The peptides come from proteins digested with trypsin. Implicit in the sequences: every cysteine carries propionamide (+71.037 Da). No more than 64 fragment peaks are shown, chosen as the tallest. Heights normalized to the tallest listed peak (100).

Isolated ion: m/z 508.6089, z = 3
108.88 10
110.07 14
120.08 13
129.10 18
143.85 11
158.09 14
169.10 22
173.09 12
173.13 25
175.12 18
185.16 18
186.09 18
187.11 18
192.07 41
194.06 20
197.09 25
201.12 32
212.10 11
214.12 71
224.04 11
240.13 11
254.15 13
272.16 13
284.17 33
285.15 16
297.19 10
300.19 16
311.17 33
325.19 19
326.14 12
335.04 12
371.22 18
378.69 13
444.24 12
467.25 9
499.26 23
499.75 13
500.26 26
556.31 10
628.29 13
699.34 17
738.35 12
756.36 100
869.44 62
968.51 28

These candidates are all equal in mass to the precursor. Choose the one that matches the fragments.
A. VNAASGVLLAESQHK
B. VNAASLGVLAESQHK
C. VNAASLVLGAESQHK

C.

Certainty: 99%
Peak identities:
  110.07 Imm-H
  129.10 y1-H2O
  158.09 internal NA-CO
  173.13 internal SL-CO
  186.09 internal NA
  197.09 b2-NH3
  201.12 internal SL
  214.12 b2
  254.15 internal ASL-H2O
  272.16 internal ASL
  284.17 y2
  285.15 b3
  300.19 internal SLV
  378.69 y7++
  499.26 y4
  556.31 b6
  628.29 y5
  699.34 y6
  738.35 y7-H2O
  756.36 y7
  869.44 y8
  968.51 y9